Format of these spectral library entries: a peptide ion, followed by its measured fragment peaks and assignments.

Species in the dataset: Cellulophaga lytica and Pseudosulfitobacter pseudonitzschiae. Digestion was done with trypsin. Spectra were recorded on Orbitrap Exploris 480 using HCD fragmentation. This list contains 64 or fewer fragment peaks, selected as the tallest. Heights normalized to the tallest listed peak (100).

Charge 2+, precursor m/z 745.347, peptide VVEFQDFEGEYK
101.071	5.2 (imm Q)
102.055	5.2 (imm E)
120.081	9.9 (imm F)
129.102	8.6 (y1-H2O)
147.113	8.3 (y1)
169.061	8.3
171.149	100.0 (a2)
186.087	26.3
199.144	61.1 (b2)
201.123	5.9 (internal VE-CO)
229.118	12.1 (internal VE)
231.115	7.8
249.124	10.0 (internal EF-CO)
259.108	7.2 (internal EF-H2O)
276.135	6.3 (internal FQ)
277.118	4.9 (internal EF)
310.177	18.9 (y2)
328.186	25.3 (b3)
387.168	8.1
391.160	4.1 (internal FQD)
447.263	4.3 (a4)
475.256	4.2 (b4)
496.241	30.6 (y4)
499.219	5.7 (y8-H2O²⁺)
502.193	8.0
502.761	4.2
539.268	14.5
547.309	6.9
581.756	4.6 (y9²⁺)
615.834	7.7
625.284	19.2 (y5)
644.335	10.4
693.374	4.8
694.863	5.2
717.414	5.9
718.427	7.3
728.389	7.8
772.353	27.4 (y6)
801.909	9.5
822.410	9.4
843.414	6.0
846.461	7.0
847.461	16.0
853.332	4.2
858.448	7.9
887.379	51.4 (y7)
921.473	4.1
960.544	5.4
961.536	7.2
997.434	6.0 (y8-H2O)
998.413	22.4 (y8-NH3)
1015.438	35.5 (y8)
1075.580	6.1
1077.526	9.8
1093.598	4.5
1151.571	6.9
1162.507	60.4 (y9)
1189.612	7.0
1190.622	17.2
1273.537	15.2 (y10-H2O)
1287.662	5.8
1291.549	75.0 (y10)
1303.703	11.0
1390.623	7.2 (y11)
Estimated confidence: high, 99%

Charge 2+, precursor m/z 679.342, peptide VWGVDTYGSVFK
101.829	1.7
110.071	1.7
119.175	3.4
120.081	4.6 (imm F)
127.087	47.1
129.102	5.3 (y1-H2O)
130.065	8.4
132.081	8.9
136.076	5.8 (imm Y)
147.113	3.9 (y1)
159.092	16.1 (imm W)
170.060	2.3
185.129	3.4
187.087	18.0
187.107	1.7 (internal SV)
213.139	2.1
226.119	7.5
227.082	2.9
234.125	2.9
244.108	7.0 (internal WG)
258.160	36.9 (a2)
258.195	1.9
286.155	27.6 (b2)
294.181	8.1 (y2)
343.177	20.3 (b3)
375.200	2.0
393.248	4.5 (y3)
413.183	1.8
414.250	3.7
441.178	4.7
458.208	2.7
480.282	4.9 (y4)
490.227	3.5
506.188	1.8
508.243	2.2
518.226	1.8
537.304	12.9 (y5)
605.258	2.9
621.295	4.3 (y11-NH3²⁺)
623.264	2.2
629.812	4.4 (y11²⁺)
662.294	3.6
700.372	13.0 (y6)
761.352	4.1
774.367	5.3
779.360	2.8
784.338	1.9
801.415	15.1 (y7)
823.454	1.7
869.943	2.7
898.426	2.3 (y8-H2O)
916.443	37.4 (y8)
926.448	2.7
930.406	2.0
931.411	2.2
932.405	3.3
1015.508	12.9 (y9)
1050.518	2.6
1054.521	4.8 (y10-H2O)
1072.531	100.0 (y10)
1094.475	1.8
1095.481	3.8
1197.609	1.7
1258.620	7.4 (y11)
Estimated confidence: high, 99%

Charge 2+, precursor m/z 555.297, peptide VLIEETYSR
101.071	4.9
102.055	3.7 (imm E)
110.071	5.0
115.051	2.9
120.081	3.9
129.102	12.6
136.076	8.9 (imm Y)
147.113	4.6
157.061	6.3
175.072	2.5
175.120	7.0 (y1)
185.055	5.9
185.165	52.9 (a2)
186.125	4.0
199.180	7.0 (internal LI-CO)
202.083	15.7
203.066	4.0
213.160	43.8 (b2)
215.139	7.7 (internal IE-CO)
227.176	3.0 (internal LI)
243.135	8.4 (internal IE)
244.094	3.2
244.167	2.9
262.152	2.9 (y2)
276.156	2.7
303.177	7.4
314.098	6.1
326.244	2.8 (b3)
331.125	12.0
415.163	3.4
425.212	5.3 (y3)
432.219	8.9
433.169	5.4
439.219	3.8
445.736	4.3
449.222	3.7 (y7²⁺)
512.283	2.2
519.291	2.0
526.262	16.8 (y4)
545.303	8.4
546.763	2.5
552.305	2.2
602.331	2.3
620.345	3.9
632.336	36.5
637.297	2.6 (y5-H2O)
641.324	3.0
655.305	36.9 (y5)
667.331	8.8
680.337	3.3
754.405	2.7
766.340	7.3 (y6-H2O)
779.406	29.8
783.399	2.0
784.347	84.6 (y6)
809.374	4.4
883.456	2.1
890.444	2.9
891.452	4.1
897.432	100.0 (y7)
908.453	19.2
912.446	3.4
923.423	8.7
1010.514	16.0 (y8)
Estimated confidence: high, 99%